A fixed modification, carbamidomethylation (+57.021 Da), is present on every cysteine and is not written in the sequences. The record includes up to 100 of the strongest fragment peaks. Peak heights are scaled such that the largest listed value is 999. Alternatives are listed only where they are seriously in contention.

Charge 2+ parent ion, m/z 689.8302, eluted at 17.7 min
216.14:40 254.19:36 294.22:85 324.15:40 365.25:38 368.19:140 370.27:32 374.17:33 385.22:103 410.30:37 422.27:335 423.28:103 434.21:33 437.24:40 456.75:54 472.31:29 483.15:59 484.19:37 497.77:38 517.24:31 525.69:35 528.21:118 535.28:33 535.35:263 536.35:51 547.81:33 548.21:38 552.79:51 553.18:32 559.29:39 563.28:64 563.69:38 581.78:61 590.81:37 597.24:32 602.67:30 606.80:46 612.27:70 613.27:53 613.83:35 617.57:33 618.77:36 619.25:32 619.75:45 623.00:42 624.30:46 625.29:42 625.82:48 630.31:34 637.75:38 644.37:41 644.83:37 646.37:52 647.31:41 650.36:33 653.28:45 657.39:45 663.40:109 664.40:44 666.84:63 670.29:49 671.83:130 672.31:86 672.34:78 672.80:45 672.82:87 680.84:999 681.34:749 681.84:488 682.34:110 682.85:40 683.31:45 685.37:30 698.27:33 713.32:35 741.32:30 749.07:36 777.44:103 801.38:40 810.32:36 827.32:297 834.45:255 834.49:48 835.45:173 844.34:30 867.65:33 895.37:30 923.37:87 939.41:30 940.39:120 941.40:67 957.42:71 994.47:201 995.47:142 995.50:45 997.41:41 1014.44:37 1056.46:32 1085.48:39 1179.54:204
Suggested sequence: QAGQCGNQIGAKF
Confidence: firm, 99%
Competing matches: -
Mods: only the fixed ones
Mass error: -0.1 ppm
Share of listed intensity explained: 48%
Cleavages seen: 9 of 12
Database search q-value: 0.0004
Order taken from the database: Q1-A2, G3-Q4, K12-F13
Fragment ions:
  294.22 y2
  365.25 y3
  368.19 b4-NH3
  385.22 b4
  422.27 y4
  423.28 y4 M+1
  528.21 b5-NH3
  535.35 y5
  536.35 y5 M+1
  646.37 y6-NH3
  663.40 y6
  664.40 y6 M+1
  680.84 precursor-H2O++
  698.27 b7-H2O
  777.44 y7
  827.32 b8-NH3
  834.45 y8
  844.34 b8
  939.41 b9-H2O
  940.39 b9-NH3
  941.40 b9-NH3 M+1
  957.42 b9
  994.47 y9
  995.47 y9 M+1
  997.41 b10-NH3
  1014.44 b10
  1085.48 b11
  1179.54 y11

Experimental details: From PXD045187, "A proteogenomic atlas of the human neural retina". Species: Homo sapiens. The sample: material: neural retina; clinical group: healthy (no visual impairment). For digestion, chymotrypsin was used. The instrument was timsTOF Pro 2. Low-resolution MS/MS; allow 0.5 m/z on fragment masses.